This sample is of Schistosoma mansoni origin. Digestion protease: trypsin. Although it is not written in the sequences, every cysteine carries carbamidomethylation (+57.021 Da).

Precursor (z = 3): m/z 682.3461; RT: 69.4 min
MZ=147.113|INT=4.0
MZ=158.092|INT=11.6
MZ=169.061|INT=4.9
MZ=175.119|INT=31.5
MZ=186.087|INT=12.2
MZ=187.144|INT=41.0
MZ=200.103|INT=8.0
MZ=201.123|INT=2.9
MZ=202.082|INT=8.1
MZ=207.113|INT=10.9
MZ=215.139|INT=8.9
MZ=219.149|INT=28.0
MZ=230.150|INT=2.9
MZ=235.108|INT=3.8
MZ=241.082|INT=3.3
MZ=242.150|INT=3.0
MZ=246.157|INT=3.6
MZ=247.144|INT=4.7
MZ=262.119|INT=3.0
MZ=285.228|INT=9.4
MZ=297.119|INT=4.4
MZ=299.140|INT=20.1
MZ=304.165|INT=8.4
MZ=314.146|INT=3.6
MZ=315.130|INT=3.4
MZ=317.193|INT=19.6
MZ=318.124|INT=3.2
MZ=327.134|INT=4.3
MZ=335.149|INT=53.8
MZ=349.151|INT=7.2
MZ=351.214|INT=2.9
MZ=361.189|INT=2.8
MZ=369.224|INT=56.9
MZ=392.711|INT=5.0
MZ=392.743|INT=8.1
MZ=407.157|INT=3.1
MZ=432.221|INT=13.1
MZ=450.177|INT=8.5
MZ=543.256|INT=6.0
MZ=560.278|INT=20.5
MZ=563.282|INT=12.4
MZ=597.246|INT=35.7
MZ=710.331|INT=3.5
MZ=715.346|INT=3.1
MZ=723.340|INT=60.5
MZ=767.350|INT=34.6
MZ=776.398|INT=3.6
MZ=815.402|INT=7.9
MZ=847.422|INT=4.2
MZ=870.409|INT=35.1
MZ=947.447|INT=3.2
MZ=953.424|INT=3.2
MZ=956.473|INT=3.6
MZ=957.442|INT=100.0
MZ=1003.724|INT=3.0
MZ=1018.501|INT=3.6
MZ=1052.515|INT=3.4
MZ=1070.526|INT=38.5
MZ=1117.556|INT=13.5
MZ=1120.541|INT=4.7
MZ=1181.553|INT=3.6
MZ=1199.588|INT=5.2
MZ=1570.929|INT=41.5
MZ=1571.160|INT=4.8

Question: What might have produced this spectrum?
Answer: TLSNFVNAQLSFYQDAAR
Match confidence: 90%
Runners-up: n/a

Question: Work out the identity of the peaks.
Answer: 175.119 (y1+ +R), 246.157 (y2+ +A), 317.193 (y3+ +A), 432.221 (y4+ +D), 560.278 (y5+ +Q), 723.340 (y6+ +Y), 870.409 (y7+ +F), 957.442 (y8+ +S), 1070.526 (y9+ +L), 815.402 (y14++), 215.139 (b2+ +TL), 563.282 (b5+ +SNF), 776.398 (b7+ +VN), 847.422 (b8+ +A), 158.092 (y1-NH3+), 543.256 (y5-NH3+), 1052.515 (y9-H2O+), 1181.553 (y10-NH3+), 187.144 (a2+), 186.087 (int NA), 200.103 (int AQ), 201.123 (int LS), 202.082 (int SN), 207.113 (int SF-CO), 219.149 (int FV-CO), 235.108 (int SF), 242.150 (int QL), 247.144 (int FV), 262.119 (int NF), 314.146 (int NAQ), 315.130 (int QDA), 349.151 (int SNF), 361.189 (int NFV), 407.157 (int YQD)

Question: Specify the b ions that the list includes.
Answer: b2, b5, b7 and b8.

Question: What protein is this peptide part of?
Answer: Sh3-containing grb2-like protein 1 (Endophilin II) (A0A3Q0KKB5), residues 217 to 234.

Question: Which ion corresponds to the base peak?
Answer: m/z 957.442 corresponds to y8+, i.e. the last 8 residues (SFYQDAAR), charge 1+.

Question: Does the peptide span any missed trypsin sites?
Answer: Missed sites: 0.